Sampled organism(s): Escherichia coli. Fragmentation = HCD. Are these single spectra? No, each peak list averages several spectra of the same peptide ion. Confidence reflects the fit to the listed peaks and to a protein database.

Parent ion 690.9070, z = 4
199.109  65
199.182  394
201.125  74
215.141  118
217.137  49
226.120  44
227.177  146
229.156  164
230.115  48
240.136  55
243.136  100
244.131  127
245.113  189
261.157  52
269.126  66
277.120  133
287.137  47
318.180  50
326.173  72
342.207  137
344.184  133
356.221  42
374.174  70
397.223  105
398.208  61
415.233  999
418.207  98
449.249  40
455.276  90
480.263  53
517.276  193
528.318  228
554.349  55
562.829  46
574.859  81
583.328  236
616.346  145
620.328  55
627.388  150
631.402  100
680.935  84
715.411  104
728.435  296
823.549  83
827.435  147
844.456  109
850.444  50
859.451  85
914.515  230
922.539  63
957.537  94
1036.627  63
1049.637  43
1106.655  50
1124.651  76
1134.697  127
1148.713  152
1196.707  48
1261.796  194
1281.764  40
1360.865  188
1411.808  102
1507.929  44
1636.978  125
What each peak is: y2 +NK 261.157 | y3 +G 318.180 | y4 +P 415.233 | y5 +I 528.318 | y6 +V 627.388 | y7 +T 728.435 | y8 +W 914.515 | y10 +PL 1124.651 | y10^2+ 562.829 | b2 +LI 227.177 | b3 +D 342.207 | b7 823.549 | b9 +PE 1049.637 | b10 +V 1148.713 | b10^2+ 574.859 | b11 +L 1261.796 | b11^2+ 631.402 | b12 +V 1360.865 | b12^2+ 680.935 | b13 +F 1507.929 | b14 +E 1636.978 | y2-17 244.131 | y4-18 397.223 | y4-17 398.208 | y8-17^2+ 449.249 | a2 199.182 | int TV 201.125 | int PGN 269.126 | int FE 277.120 | int PEV 326.173 | int FEP 374.174
Assignment: LIDVLLRPEVLVFEPLWTVIPGNK, probability 99%
Bond coverage: 16 of 23
Protein match: Bifunctional glutathionylspermidine synthetase/amidase (gss, P0AES0)
Location: 475-498
Order not shown by the fragments: V4-R7, P8-E9, P15-L16, N23-K24